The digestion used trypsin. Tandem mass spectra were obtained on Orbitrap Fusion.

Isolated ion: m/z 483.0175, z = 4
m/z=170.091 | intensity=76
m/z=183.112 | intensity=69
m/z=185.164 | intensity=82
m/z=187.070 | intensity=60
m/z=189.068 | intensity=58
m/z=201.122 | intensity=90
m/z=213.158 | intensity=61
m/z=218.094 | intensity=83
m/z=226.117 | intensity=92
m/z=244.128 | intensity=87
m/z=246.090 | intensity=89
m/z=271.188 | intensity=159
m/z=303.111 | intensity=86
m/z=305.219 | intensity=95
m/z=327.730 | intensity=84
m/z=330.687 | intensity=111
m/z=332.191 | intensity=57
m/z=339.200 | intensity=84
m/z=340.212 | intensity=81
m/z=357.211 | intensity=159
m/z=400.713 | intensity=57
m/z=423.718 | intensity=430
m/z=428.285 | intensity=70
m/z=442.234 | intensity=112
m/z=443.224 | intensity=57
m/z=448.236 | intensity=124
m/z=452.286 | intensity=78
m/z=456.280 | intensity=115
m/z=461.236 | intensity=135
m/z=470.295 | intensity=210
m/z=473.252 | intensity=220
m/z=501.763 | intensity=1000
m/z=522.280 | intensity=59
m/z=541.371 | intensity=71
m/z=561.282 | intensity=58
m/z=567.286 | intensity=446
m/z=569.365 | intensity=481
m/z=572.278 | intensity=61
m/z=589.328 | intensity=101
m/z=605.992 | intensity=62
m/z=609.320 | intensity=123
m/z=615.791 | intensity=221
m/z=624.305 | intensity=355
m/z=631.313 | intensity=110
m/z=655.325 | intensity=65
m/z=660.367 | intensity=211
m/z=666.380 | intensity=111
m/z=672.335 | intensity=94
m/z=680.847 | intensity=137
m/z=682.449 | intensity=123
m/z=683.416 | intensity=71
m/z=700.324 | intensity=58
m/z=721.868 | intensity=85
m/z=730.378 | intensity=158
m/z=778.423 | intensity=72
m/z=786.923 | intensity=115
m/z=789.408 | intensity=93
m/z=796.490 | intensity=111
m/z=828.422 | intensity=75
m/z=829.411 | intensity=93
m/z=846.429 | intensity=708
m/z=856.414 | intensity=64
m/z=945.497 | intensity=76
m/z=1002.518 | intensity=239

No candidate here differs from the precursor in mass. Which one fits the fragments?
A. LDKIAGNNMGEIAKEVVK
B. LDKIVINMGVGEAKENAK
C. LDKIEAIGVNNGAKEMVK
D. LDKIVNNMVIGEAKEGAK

B, namely LDKIVINMGVGEAKENAK. Matching the b and y ions to the spectrum gives 7 for A, 23 for B, 5 for C and 9 for D.

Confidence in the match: 99%
Explained peaks: 185.164 is internal IV-28, 187.070 is internal GE, 189.068 is internal MG, 201.122 is a2, 213.158 is internal IV, 218.094 is internal NM-28, 244.128 is internal DK, 246.090 is internal NM, 303.111 is internal NMG, 330.687 is y6^2+, 332.191 is y3, 339.200 is b3-18, 357.211 is b3, 423.718 is y8^2+, 443.224 is y4-18, 452.286 is b4-18, 456.280 is internal DKIV, 461.236 is y4, 470.295 is b4, 473.252 is y9^2+, 501.763 is y10^2+, 541.371 is a5, 567.286 is y11^2+, 569.365 is b5, 589.328 is y5, 605.992 is y17^3+, 615.791 is y12-17^2+, 624.305 is y12^2+, 660.367 is y6, 672.335 is y13-17^2+, 680.847 is y13^2+, 682.449 is b6, 721.868 is y14-17^2+, 730.378 is y14^2+, 786.923 is y15^2+, 789.408 is y7, 796.490 is b7, 828.422 is y8-18, 829.411 is y8-17, 846.429 is y8, 945.497 is y9, 1002.518 is y10